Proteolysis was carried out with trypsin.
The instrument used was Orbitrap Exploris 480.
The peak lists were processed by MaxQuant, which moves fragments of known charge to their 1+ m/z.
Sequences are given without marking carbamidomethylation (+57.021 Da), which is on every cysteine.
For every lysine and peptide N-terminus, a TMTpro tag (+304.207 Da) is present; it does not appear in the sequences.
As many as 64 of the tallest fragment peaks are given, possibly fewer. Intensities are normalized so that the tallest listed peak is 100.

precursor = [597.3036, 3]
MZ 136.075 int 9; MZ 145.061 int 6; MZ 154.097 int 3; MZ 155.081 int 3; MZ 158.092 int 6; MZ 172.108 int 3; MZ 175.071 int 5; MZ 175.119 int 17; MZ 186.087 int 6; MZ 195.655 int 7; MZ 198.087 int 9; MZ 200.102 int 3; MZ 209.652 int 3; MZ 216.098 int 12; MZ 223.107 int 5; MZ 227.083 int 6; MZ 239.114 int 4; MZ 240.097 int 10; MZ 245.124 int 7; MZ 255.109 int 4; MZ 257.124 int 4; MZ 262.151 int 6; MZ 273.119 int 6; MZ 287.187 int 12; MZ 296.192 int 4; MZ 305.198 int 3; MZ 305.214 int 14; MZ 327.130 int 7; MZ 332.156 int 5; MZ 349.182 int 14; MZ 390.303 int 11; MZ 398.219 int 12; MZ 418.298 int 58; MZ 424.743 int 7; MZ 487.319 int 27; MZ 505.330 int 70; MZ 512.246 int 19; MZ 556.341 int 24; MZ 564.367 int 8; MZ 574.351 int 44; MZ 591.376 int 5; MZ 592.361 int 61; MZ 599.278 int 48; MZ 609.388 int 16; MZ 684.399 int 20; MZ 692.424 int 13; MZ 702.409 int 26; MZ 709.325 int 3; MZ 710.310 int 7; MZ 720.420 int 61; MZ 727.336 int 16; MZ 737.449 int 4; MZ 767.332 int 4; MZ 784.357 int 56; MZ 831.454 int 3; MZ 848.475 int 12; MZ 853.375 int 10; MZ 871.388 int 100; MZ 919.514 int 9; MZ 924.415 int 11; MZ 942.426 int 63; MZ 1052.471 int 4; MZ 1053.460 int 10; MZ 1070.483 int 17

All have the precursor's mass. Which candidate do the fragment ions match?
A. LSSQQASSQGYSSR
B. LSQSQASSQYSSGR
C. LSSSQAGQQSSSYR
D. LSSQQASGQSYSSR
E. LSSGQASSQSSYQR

D fits best. Matches (b and y ions) = 14 for A, 10 for B, 7 for C, 16 for D and 6 for E.

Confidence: secure, 99%
Peak identities:
imm(Y): 136.075
int(SG): 145.061
y1-NH3: 158.092
int(QA-CO): 172.108
int(SS): 175.071
y1: 175.119
int(GQ): 186.087
int(SQ-H2O): 198.087
int(QA): 200.102
int(SQ): 216.098
y2-NH3: 245.124
int(SGQ-H2O): 255.109
int(QQ): 257.124
y2: 262.151
int(SGQ): 273.119
tag ion: 305.214
y3-NH3: 332.156
y3: 349.182
a1: 390.303
b1: 418.298
b2-H2O: 487.319
b2: 505.330
y4: 512.246
a3: 564.367
b3-H2O: 574.351
b3: 592.361
y5: 599.278
a4: 692.424
b4-H2O: 702.409
y6-H2O: 709.325
y6-NH3: 710.310
b4: 720.420
y6: 727.336
y7-NH3: 767.332
y7: 784.357
b5-NH3: 831.454
b5: 848.475
y8-H2O: 853.375
y8: 871.388
b6: 919.514
y9-H2O: 924.415
y9: 942.426
y10-H2O: 1052.471
y10-NH3: 1053.460
y10: 1070.483